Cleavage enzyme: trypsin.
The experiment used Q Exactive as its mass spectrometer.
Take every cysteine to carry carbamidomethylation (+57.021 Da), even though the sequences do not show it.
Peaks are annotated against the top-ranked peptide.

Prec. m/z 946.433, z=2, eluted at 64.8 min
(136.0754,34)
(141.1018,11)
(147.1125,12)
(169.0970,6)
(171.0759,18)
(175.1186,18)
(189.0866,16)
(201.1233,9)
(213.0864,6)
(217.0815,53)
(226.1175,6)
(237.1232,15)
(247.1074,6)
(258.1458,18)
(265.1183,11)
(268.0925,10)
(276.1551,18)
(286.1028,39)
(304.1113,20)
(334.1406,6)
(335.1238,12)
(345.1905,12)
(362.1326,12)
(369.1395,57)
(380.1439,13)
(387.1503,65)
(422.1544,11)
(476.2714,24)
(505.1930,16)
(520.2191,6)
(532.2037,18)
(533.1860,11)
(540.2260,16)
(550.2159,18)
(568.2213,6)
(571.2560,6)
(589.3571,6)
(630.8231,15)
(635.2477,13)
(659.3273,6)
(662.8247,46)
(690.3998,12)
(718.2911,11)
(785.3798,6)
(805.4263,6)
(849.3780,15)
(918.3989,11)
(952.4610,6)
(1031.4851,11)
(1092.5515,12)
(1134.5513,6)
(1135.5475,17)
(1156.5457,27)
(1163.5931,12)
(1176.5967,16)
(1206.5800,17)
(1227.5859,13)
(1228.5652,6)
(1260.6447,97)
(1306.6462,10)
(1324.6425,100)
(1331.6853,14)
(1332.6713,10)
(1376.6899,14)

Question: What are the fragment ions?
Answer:
  136.0754 immonium Y
  141.1018 internal PA-CO
  147.1125 y1
  169.0970 internal PA
  189.0866 a2
  201.1233 internal IS
  217.0815 b2
  226.1175 internal PAG
  237.1232 internal TY-CO
  247.1074 internal TY-H2O
  258.1458 y2-H2O
  265.1183 internal TY
  276.1551 y2
  286.1028 b3-H2O
  304.1113 b3
  387.1503 b4-H2O
  476.2714 y4
  520.2191 internal PAGFM[Oxidation]
  540.2260 a5
  550.2159 b5-H2O
  568.2213 b5
  589.3571 y5
  630.8231 y12-CH4SO++
  635.2477 internal PAGFM[Oxidation]D
  662.8247 y12++
  690.3998 y6
  805.4263 y7
  952.4610 y8
  1092.5515 y10-CH4SO
  1156.5457 y10
  1163.5931 y11-CH4SO
  1227.5859 y11
  1260.6447 y12-CH4SO
  1306.6462 y12-H2O
  1324.6425 y12

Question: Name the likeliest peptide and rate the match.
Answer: TDSTYPAGFM[Oxidation]DTISIEK (very high)

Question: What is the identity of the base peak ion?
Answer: What appears at m/z 1324.6425 is y12, namely the last 12 residues (PAGFMDTISIEK), charge 1+.

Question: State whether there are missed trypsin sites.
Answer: The peptide contains none.

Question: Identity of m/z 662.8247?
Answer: m/z 662.8247 is assigned as y12++, that is, the last 12 residues (PAGFMDTISIEK), charge 2+.